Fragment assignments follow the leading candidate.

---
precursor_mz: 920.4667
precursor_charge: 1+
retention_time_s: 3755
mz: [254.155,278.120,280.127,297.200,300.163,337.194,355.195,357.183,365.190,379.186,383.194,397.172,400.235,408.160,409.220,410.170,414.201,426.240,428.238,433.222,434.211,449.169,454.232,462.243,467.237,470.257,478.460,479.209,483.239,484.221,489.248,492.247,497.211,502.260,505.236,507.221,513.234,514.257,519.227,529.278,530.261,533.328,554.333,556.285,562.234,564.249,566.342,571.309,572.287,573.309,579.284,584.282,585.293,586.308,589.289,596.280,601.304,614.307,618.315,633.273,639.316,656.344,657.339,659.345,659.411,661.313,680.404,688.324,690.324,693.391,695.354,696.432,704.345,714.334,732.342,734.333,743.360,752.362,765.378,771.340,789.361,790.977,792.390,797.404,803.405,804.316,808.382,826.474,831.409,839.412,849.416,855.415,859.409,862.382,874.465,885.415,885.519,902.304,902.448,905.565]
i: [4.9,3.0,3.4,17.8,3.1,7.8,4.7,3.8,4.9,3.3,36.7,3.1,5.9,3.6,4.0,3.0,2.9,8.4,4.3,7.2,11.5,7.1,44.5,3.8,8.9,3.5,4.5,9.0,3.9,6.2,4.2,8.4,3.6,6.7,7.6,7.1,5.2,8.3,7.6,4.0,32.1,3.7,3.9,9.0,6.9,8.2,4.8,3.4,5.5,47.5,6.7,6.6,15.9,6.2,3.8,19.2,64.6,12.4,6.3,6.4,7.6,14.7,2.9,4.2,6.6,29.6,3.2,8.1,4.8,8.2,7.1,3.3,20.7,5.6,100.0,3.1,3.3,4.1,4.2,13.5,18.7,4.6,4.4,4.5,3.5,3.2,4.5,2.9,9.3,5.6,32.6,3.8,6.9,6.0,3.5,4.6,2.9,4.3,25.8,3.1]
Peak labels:
732.34 → b7
601.30 → b6
573.31 → a6
454.23 → b5
383.19 → internal PGVE
849.42 → y8
530.26 → internal PGVEF
661.31 → internal PGVEFM
902.45 → p-H2O
704.35 → a7
596.28 → y5
789.36 → b8
771.34 → b8-H2O
831.41 → y8-H2O
467.24 → y4
426.24 → a5
695.35 → y6
714.33 → b7-H2O
254.16 → internal PGV
752.36 → y7
408.16 → internal EFM
Call: APGVEFMGL - firm
Mods: none
Formula: C42H65N9O12S
Monoisotopic mass: 919.4473 Da
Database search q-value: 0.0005
From protein: LLGL scribble cell polarity complex component 2 (LLGL2, Q6P1M3)
Protein positions: 61-69
Species: Homo sapiens
Measured neutral mass: 919.459 Da

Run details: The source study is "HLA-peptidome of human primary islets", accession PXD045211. The sample was obtained from Homo sapiens. Recorded for this sample: material: pancreatic islets; clinical group: non-diabetic donor; treatment: none (untreated); extract: HLA class I-bound peptides (W6/32 immunoprecipitation). Take into account that no protease digestion was applied to these peptides. Acquisition was done on timsTOF SCP.